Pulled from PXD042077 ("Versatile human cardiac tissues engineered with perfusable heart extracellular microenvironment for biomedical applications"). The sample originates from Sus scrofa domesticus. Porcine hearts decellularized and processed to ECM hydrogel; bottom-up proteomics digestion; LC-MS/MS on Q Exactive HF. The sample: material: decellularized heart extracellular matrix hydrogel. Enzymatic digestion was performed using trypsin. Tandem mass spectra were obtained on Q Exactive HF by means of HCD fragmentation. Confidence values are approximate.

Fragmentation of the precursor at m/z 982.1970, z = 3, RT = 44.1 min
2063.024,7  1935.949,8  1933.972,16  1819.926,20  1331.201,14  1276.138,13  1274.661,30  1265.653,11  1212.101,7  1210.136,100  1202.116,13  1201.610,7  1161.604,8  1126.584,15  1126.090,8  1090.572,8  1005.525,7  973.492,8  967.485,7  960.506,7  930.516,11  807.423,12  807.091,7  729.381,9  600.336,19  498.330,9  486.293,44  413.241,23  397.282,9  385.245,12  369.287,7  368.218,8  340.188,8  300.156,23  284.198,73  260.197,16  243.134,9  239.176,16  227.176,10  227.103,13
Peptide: GLLIEPAANSYLLAERDIYLENPEIK
Probability correct: 90%
Monoisotopic mass: 2943.5593 Da | Explained intensity: 67% | Protein match: Protein-glutamine gamma-glutamyltransferase 2 (TGM2, A0A0B8RZZ6) | Location: 565-590 | Protein's organism: Sus scrofa
Fragment matches: 227.103 [int EP] | 227.176 [int LL] | 243.134 [int IE] | 260.197 [y2+] | 284.198 [b3+] | 340.188 [int IEP] | 369.287 [a4+] | 397.282 [b4+] | 486.293 [y4+] | 600.336 [y5+] | 729.381 [y6+] | 1005.525 [y8+] | 1090.572 [y18++] | 1126.090 [y19++] | 1126.584 [y19++ isotope] | 1161.604 [y20++] | 1201.610 [y21-NH3++] | 1202.116 [y21-NH3++ isotope] | 1210.136 [y21++] | 1265.653 [y22-H2O++] | 1274.661 [y22++] | 1331.201 [y23++]